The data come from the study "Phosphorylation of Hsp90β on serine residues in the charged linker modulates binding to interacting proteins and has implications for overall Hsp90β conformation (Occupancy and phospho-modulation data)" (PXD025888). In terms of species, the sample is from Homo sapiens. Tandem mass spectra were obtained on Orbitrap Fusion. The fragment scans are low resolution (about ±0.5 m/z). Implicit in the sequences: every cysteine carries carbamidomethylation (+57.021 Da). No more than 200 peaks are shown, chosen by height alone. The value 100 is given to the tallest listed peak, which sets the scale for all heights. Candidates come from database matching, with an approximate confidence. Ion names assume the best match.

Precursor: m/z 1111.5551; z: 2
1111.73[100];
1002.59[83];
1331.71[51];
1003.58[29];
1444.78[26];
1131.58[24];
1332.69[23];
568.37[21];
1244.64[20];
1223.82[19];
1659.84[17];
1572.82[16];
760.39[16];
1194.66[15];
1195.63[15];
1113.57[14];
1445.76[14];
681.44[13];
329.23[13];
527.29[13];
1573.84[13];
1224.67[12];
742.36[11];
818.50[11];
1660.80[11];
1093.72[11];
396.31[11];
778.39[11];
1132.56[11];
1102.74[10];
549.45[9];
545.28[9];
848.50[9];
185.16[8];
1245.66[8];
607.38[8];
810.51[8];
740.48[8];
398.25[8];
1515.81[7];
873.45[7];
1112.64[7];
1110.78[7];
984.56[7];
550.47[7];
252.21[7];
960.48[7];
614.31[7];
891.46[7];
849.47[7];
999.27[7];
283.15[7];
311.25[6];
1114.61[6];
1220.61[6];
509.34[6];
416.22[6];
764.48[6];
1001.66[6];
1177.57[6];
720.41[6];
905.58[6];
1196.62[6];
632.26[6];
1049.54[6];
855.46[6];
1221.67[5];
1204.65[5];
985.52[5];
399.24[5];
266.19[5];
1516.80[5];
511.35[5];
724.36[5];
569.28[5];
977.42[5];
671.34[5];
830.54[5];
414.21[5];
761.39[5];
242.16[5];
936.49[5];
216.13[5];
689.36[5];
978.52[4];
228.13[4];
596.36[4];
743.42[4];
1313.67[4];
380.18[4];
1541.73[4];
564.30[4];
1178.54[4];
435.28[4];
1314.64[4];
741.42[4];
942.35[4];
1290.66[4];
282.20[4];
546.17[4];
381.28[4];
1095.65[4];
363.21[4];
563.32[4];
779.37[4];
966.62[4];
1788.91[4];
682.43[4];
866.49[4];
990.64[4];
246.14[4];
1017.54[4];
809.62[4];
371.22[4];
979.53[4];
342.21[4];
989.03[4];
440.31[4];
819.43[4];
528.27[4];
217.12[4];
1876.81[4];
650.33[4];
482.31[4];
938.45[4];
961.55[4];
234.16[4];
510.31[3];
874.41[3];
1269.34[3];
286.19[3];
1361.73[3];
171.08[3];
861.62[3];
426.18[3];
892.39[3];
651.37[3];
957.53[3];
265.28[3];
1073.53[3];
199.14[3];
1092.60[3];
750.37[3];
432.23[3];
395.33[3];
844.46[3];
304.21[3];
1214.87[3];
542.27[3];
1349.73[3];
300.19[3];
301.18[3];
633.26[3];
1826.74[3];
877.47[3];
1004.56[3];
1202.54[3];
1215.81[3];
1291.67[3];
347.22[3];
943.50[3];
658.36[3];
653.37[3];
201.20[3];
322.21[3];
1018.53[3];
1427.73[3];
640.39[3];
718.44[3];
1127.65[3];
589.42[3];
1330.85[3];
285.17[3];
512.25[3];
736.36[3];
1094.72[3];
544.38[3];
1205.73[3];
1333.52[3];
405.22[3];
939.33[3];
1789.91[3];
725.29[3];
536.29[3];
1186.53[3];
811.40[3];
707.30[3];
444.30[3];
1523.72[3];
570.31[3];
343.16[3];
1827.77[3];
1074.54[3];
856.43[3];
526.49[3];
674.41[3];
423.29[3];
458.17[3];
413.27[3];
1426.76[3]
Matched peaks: b3-H2O at 228.13; b3 at 246.14; y2-NH3 at 266.19; y2 at 283.15; b4-H2O at 329.23; b4 at 347.22; y3 at 396.31; b5-H2O at 416.22; y4 at 511.35; b6-H2O at 545.28; b6-H2O isotope at 546.17; b6 at 563.32; y5 at 568.37; y5 isotope at 569.28; b7-H2O at 632.26; b7-H2O isotope at 633.26; b7 at 650.33; y6 at 681.44; y6 isotope at 682.43; b8-H2O at 689.36; b8 at 707.30; a9 at 750.37; b9-H2O at 760.39; b9-H2O isotope at 761.39; b9 at 778.39; b9 isotope at 779.37; y7 at 818.50; y7 isotope at 819.43; b10-H2O at 873.45; b10-H2O isotope at 874.41; b10 at 891.46; b10 isotope at 892.39; y8 at 905.58; b11-H2O at 960.48; b11-H2O isotope at 961.55; y9-H2O at 984.56; y9 at 1002.59; y9 isotope at 1003.58; b12-H2O at 1073.53; b12-H2O isotope at 1074.54; precursor-H2O++ at 1102.74; y10-H2O at 1113.57; y10 at 1131.58; y10 isotope at 1132.56; b13-H2O at 1202.54; b13 at 1220.61; b13 isotope at 1221.67; y11 at 1244.64; y11 isotope at 1245.66; y12-H2O at 1313.67; y12 at 1331.71; y12 isotope at 1332.69; y13-H2O at 1426.76; y13-NH3 at 1427.73; y13 at 1444.78; y13 isotope at 1445.76; y14 at 1515.81; y14 isotope at 1516.80; b16-H2O at 1523.72; b16 at 1541.73; y15 at 1572.82; y15 isotope at 1573.84; y16 at 1659.84; y16 isotope at 1660.80; y17 at 1788.91; y17 isotope at 1789.91; b19 at 1826.74; b19 isotope at 1827.77
Sequence: SGTTSESGALSLEPSHIGDLQK[Label:13C(6)15N(2)] 99%
Formula: C86[13C]6H152N24[15N]2O37
Precursor mass error: +0.1 ppm
Cleavages seen: 18 of 21
Taxon: Homo sapiens